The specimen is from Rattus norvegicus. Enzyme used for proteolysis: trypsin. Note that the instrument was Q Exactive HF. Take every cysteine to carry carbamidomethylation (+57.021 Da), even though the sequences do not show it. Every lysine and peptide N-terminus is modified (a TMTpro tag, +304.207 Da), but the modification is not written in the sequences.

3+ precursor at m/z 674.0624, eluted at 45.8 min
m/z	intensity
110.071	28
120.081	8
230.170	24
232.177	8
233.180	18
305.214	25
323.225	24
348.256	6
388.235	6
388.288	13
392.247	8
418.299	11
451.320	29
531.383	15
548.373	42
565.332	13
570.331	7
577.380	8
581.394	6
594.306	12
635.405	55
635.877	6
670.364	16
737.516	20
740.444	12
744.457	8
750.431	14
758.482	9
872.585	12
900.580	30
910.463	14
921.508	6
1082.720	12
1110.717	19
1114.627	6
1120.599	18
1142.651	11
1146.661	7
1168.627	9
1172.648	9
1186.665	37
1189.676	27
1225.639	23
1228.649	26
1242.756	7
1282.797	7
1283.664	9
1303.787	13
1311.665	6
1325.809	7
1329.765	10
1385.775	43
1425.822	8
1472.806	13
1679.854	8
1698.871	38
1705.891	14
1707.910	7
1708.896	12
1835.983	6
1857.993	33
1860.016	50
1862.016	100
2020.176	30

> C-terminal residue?
Lysine [K].

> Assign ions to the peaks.
635.405 y3; 1385.775 b6; 548.373 y2; 2020.176 parent; 900.580 b2; 451.320 y1; 305.214 intact tag; 737.516 b1; 1110.717 b4; 1120.599 y7; 910.463 y5; 750.431 y4; 1472.806 b7; 1082.720 a4; 872.585 a2; 1283.664 y8; 635.877 b5++

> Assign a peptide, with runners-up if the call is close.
{"KYPICN(deam)SPK": "very strong, 99%"}

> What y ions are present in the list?
y1, y2, y3, y4, y5, y7 and y8.